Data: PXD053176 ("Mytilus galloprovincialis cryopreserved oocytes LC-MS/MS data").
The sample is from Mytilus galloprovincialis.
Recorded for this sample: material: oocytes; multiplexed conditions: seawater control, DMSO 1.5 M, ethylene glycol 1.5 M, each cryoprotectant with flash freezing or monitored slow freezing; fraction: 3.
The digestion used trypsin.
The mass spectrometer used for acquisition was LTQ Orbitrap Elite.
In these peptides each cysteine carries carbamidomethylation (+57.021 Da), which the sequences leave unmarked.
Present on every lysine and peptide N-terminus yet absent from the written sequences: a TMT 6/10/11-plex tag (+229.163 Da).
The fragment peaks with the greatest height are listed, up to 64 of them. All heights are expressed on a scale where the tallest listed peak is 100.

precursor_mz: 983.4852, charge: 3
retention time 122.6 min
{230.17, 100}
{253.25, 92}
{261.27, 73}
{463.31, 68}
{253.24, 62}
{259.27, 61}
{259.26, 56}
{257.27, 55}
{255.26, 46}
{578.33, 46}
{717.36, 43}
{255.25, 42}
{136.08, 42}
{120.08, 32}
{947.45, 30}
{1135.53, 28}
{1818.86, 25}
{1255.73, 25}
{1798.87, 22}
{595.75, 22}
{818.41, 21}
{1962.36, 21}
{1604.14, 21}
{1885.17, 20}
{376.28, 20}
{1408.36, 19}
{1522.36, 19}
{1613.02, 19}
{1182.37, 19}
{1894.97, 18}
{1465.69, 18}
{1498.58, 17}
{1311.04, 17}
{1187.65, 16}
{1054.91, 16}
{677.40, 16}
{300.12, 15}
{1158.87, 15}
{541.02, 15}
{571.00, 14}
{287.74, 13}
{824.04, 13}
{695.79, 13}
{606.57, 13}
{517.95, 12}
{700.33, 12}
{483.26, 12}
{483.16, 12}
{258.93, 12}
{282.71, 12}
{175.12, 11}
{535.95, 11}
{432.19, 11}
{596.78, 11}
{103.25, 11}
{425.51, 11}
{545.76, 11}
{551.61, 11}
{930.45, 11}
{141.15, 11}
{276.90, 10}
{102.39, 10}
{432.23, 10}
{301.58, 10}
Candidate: ETEGATESTFGYTSAPGEGGIVN[+0.9840]SK - good, 90%
Modified residues: deamidation on N23; Monoisotopic mass: 2947.4340 Da; Explained intensity: 29%; From protein: Translocon-associated protein subunit beta (MGAL_10B021019, A0A8B6E3A2); Position in protein: 170-194; Taxon: Mytilus galloprovincialis
Peaks accounted for:
120.08  imm(F)
136.08  imm(Y)
230.17  intact tag
376.28  y1
463.31  y2
578.33  y3
677.40  y4
717.36  b5
818.41  b6
947.45  b7
1135.53  b9
1187.65  y10